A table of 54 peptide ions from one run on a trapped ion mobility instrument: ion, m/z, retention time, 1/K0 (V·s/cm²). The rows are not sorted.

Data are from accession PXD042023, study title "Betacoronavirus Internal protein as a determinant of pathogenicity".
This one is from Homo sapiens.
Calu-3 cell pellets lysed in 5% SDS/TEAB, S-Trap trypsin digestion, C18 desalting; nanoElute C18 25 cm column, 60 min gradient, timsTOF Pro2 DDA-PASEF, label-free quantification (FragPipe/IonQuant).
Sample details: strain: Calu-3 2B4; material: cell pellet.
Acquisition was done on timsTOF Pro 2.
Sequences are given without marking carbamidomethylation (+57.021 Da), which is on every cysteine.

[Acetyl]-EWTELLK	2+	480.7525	39.2	0.823
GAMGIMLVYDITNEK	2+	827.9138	49.3	1.146
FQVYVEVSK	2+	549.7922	32.4	0.882
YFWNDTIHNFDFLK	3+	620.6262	49.8	0.882
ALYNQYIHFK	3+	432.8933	33.6	0.751
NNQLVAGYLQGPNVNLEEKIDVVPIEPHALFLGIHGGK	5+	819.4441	49.8	1.051
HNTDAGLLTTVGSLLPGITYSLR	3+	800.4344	53.7	1.063
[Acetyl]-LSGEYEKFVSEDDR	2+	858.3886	27.3	1.104
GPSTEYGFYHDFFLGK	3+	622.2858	43.7	0.847
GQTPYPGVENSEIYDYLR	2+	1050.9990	43.7	1.200
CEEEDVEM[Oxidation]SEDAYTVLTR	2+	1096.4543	37.4	1.192
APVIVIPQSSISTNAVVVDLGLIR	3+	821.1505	54.3	1.069
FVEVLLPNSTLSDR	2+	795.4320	43.4	1.067
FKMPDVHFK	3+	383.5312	30.1	0.731
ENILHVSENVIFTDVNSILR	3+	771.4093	53.9	0.902
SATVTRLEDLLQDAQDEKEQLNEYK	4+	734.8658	43.9	0.965
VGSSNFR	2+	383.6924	9.3	0.733
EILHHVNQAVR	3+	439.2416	14.0	0.803
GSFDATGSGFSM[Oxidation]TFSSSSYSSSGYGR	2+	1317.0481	38.9	1.297
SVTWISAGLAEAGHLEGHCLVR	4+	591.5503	43.7	0.900
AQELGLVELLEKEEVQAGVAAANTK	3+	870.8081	50.4	1.153
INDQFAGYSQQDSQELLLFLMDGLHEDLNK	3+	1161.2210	56.4	1.291
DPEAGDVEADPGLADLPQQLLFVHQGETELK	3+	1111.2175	51.2	1.112
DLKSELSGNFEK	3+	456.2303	32.4	0.763
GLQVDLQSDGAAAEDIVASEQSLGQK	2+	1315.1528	46.0	1.365
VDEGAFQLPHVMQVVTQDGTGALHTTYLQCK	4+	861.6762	48.5	1.083
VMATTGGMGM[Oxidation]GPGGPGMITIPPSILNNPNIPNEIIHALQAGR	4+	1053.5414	55.9	1.172
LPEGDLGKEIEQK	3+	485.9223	26.0	0.799
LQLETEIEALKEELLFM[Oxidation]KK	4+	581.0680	50.1	0.851
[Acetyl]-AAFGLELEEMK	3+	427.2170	19.9	0.759
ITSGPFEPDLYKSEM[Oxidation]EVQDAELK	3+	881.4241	41.7	1.087
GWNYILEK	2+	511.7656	35.7	0.860
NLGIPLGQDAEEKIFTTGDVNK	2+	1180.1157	44.3	1.372
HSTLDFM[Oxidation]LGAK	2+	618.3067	28.2	0.894
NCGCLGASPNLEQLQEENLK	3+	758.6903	38.2	1.005
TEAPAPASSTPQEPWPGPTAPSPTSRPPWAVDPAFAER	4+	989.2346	45.5	1.139
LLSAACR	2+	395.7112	13.5	0.753
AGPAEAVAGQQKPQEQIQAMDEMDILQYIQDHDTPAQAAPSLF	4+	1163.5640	53.9	1.078
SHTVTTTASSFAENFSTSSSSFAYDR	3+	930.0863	39.2	1.050
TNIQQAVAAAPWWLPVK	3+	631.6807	51.4	0.924
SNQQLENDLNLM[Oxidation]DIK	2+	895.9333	37.8	1.111
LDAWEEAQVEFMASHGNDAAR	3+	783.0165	41.8	1.010
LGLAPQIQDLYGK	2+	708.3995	42.2	1.022
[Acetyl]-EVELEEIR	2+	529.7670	25.0	0.868
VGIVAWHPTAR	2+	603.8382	27.5	0.933
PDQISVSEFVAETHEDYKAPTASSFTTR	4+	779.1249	41.1	0.977
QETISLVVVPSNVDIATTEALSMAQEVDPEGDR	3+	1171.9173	55.9	1.123
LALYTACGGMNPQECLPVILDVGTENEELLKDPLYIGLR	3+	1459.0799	55.9	1.270
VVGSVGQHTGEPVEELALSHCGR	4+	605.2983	29.6	0.903
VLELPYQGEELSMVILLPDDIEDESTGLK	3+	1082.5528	57.3	1.073
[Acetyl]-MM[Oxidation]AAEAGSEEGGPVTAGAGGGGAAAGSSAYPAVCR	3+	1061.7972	39.0	1.292
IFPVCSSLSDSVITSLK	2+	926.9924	47.9	1.189
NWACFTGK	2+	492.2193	26.5	0.812
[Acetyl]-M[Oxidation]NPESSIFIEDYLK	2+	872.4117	51.4	1.122